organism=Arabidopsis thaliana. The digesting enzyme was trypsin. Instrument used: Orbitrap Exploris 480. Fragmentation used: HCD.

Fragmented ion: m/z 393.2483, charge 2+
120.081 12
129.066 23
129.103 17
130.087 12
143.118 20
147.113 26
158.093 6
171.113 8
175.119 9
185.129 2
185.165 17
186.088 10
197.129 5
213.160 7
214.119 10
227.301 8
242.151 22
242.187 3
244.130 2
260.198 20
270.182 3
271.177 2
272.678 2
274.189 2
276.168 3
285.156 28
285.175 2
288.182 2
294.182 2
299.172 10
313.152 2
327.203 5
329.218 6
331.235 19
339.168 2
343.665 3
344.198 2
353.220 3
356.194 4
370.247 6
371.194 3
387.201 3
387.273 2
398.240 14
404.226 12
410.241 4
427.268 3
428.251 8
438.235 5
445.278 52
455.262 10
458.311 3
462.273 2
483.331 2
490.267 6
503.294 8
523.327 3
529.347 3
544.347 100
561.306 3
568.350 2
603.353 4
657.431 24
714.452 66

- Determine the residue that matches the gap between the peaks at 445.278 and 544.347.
  Delta = 99.069; match: valine (V) (residue mass 99.068).

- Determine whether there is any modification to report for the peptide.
  No, none to report.

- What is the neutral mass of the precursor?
  The expression (m/z − 1.00728) × 2 evaluates to 784.482 Da.

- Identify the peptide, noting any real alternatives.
  #1 AGLVNALK 99%

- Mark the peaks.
  b2 129.066
y1-H2O 129.103
y1-NH3 130.087
int GL-CO 143.118
y1 147.113
int NA-CO 158.093
int GL 171.113
int AL 185.129
int LV-CO 185.165
int NA 186.088
int LV 213.160
int VN 214.119
b3 242.151
y2-H2O 242.187
y2 260.198
int GLV 270.182
y5^2 272.678
int VNA 285.156
int NAL 299.172
int LVN 327.203
y6^2 329.218
y3 331.235
int LVNA 398.240
y4-H2O 427.268
y4-NH3 428.251
b5-NH3 438.235
y4 445.278
b5 455.262
y5 544.347
y6 657.431
y7 714.452

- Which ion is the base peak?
  The peak at m/z 544.347 comes from y5, that is, the last 5 residues (VNALK), charge 1+.